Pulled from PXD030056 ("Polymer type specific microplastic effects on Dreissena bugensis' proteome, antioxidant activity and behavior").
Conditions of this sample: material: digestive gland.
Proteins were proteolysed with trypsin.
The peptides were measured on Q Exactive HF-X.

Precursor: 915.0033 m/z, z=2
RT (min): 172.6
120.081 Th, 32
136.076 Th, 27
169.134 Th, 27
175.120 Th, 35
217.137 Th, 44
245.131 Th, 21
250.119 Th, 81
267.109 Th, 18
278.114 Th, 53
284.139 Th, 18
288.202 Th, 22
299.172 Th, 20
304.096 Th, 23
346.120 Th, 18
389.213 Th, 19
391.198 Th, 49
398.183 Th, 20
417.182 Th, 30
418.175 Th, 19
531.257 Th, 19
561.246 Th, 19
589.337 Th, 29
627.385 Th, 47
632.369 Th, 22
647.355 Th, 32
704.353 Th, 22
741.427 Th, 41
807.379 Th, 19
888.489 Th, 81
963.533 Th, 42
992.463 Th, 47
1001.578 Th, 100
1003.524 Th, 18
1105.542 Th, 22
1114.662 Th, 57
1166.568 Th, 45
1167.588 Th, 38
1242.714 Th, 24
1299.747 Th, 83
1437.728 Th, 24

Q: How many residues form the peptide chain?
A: Residue count: 16.

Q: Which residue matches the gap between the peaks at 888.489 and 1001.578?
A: They sit 113.089 apart, and that matches leucine or isoleucine (L/I) (residue mass 113.084).

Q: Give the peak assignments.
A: y8 (1001.578) | y11 (1299.747) | y7 (888.489) | y9 (1114.662) | y5 (627.385) | a2 (217.137) | y6 (741.427) | y1 (175.120) | Imm-F (120.081) | b4 (417.182) | y10 (1242.714) | int(MGD) (304.096) | y2 (288.202) | b2 (245.131) | int(LGQ) (299.172) | b3-H2O (284.139)

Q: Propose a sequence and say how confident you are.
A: LMGDLGQILFNPIELR (confident, 99%)

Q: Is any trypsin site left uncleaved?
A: None were missed.

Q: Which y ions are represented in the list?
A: y1, y2, y5, y6, y7, y8, y9, y10 and y11.

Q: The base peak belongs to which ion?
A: Identity of m/z 1001.578: y8 - the last 8 residues (LFNPIELR), charge 1+.